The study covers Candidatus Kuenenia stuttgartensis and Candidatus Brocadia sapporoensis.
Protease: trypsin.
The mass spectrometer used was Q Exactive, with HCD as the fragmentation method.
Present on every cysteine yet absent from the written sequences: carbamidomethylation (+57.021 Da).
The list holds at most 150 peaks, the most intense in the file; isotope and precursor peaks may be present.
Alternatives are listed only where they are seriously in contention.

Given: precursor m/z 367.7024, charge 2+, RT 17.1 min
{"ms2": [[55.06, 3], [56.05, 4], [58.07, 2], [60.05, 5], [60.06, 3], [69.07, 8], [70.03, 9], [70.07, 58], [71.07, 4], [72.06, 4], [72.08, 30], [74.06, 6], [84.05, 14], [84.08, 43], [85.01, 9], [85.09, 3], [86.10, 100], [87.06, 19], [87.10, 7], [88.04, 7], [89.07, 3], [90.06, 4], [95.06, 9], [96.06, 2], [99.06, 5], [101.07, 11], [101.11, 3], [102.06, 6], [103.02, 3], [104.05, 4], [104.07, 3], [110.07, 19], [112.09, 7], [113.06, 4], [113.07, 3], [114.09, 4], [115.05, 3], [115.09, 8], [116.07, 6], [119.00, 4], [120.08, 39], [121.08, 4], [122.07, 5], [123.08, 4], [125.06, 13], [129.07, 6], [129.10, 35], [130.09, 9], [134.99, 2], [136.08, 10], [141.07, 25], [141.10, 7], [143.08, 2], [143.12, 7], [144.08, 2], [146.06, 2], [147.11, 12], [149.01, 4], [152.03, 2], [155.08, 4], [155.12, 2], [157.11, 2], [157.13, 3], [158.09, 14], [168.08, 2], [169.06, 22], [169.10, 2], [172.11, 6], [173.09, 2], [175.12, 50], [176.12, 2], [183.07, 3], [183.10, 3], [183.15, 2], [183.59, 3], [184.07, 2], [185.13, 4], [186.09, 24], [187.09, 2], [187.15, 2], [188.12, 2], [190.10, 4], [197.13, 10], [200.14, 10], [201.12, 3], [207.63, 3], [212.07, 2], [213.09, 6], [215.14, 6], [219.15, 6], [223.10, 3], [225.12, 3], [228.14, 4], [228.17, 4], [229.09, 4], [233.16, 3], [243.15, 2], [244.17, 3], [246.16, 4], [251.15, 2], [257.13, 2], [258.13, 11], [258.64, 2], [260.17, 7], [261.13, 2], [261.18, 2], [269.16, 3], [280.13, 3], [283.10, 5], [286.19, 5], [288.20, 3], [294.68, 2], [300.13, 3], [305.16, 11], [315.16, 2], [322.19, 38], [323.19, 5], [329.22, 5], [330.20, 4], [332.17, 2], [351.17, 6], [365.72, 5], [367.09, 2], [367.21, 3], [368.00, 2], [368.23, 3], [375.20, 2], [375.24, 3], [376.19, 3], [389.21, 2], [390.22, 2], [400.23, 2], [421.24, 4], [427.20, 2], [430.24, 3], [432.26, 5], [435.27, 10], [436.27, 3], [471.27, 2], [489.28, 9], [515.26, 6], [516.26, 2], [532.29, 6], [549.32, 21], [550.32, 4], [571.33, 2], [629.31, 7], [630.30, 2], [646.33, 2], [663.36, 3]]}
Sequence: QGVGFAR (prob. 65%) or another sequence or form (prob. 35%)
Matched peaks:
72.08: V immonium
84.05: Q-NH3 immonium
101.07: a1
112.09: R-NH3 immonium
120.08: F immonium
121.08: F immonium 13C
157.11: y1-H2O
158.09: a2
168.08: b2-H2O
169.06: b2-NH3
175.12: y1
176.12: y1 13C
186.09: b2
187.09: b2 13C
246.16: y2
532.29: y5-NH3
549.32: y5
550.32: y5 13C